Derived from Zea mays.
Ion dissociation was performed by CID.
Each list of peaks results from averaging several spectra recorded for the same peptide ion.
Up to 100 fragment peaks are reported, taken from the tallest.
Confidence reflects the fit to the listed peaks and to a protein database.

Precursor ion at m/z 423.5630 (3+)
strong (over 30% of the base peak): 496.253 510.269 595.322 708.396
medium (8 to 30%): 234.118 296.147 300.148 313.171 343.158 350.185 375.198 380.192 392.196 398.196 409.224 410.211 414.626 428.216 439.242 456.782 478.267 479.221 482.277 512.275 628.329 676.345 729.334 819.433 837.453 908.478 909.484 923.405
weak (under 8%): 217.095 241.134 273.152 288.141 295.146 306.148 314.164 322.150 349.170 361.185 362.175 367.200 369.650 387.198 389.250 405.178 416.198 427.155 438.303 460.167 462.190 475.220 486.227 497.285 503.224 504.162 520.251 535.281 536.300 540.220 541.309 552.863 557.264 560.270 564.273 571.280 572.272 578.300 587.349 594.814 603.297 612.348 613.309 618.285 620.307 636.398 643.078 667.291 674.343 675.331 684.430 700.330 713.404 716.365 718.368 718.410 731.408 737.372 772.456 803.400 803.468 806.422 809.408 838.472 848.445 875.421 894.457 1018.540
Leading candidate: NFVAEIVSPHR
P(correct): 99%
Mods: none | Monoisotopic mass: 1267.6673 Da | Explained intensity: 38% | Backbone bonds with an ion: 6 of 10
Peak annotations:
496.253,y_4
595.322,y_5
708.396,y_6
409.224,y_3
837.453,y_7
479.221,y_4-NH3
300.148,int(VAE)
392.196,y_3-NH3
819.433,y_7-H2O
234.118,a_2
908.478,y_8
410.211,y_7-H2O^2
578.300,y_5-NH3
314.164,int(AEI)
674.343,b_6
322.150,int(SPH)
295.146,y_2-NH3
361.185,b_3